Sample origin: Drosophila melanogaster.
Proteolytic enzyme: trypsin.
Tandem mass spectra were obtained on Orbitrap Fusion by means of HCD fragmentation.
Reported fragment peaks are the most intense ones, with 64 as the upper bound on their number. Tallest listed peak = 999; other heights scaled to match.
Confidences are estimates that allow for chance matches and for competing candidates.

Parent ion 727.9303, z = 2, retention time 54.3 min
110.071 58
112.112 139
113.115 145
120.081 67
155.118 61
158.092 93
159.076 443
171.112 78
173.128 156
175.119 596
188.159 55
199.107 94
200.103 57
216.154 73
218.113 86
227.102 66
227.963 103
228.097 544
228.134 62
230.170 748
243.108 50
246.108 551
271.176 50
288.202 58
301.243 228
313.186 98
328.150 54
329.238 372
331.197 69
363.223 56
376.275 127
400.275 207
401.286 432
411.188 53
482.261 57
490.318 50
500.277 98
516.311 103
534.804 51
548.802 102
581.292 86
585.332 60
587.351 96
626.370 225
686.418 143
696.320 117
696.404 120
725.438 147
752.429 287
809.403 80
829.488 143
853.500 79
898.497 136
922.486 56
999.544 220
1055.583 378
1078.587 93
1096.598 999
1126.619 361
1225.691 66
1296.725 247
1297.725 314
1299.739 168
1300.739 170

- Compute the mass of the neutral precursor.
  1453.846 Da, from (m/z − 1.00728) × 2.

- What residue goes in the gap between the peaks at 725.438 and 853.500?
  Gap 128.062: glutamine (Q), residue mass 128.059.

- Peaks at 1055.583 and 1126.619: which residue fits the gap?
  Observed difference: 71.036. Matching residue: alanine (A). Residue mass: 71.037.

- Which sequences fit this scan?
  [TMT6plex]-VAPEVQNTLVR (confidence 95%)

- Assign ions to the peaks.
  cleaved tag at 230.170, y1 at 175.119, y9 at 1055.583, b1 at 329.238, y10 at 1126.619, a1 at 301.243, b4 at 626.370, b2 at 400.275, b5 at 725.438, y7 at 829.488, y1-NH3 at 158.092, b6 at 853.500, y5-NH3 at 585.332

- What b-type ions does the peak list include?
  b1, b2, b4, b5 and b6.